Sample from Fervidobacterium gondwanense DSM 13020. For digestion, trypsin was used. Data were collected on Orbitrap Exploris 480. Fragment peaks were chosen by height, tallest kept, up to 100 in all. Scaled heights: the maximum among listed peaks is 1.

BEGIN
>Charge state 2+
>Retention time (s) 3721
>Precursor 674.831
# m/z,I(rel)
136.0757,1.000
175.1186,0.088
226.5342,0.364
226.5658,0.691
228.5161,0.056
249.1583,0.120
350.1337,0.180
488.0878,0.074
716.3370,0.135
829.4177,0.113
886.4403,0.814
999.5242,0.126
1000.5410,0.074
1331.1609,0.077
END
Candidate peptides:
  ADYIGINYYTR: very strong
Modifications: none; Cleavages seen: 5 of 10; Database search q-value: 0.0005; Organism: Fervidobacterium gondwanense; Precursor neutral mass: 1347.647 Da
Matched peaks: imm. Y (136.0757) | y1 (175.1186) | b3 (350.1337) | y5 (716.3370) | y6 (829.4177) | y7 (886.4403) | y8 (999.5242)